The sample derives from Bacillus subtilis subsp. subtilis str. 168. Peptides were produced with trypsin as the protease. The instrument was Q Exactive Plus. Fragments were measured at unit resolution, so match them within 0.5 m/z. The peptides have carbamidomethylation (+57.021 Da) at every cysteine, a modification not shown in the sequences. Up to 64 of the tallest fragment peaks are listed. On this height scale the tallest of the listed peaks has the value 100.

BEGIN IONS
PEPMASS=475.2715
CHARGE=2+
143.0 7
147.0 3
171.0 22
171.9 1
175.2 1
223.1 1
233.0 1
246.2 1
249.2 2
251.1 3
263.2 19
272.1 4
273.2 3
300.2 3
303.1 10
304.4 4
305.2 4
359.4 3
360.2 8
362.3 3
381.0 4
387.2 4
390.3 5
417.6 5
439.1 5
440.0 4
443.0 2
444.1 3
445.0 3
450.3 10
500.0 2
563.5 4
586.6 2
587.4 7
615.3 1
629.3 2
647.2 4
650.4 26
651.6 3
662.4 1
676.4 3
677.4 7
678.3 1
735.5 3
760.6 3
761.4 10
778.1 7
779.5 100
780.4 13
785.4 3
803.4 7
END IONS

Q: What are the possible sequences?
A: {"AVESIFGVK": 0.99}

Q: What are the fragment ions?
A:
143.0	a(2)
147.0	y(1)
171.0	b(2)
246.2	y(2)
272.1	a(3)
300.2	b(3)
303.1	y(3)
387.2	b(4)
450.3	y(4)
629.3	b(6)-H2O
647.2	b(6)
650.4	y(6)
761.4	y(7)-H2O
779.5	y(7)
780.4	y(7) iso1
785.4	b(8)-H2O
803.4	b(8)

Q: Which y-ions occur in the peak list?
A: y1, y2, y3, y4, y6 and y7.

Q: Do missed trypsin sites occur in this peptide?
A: None were missed.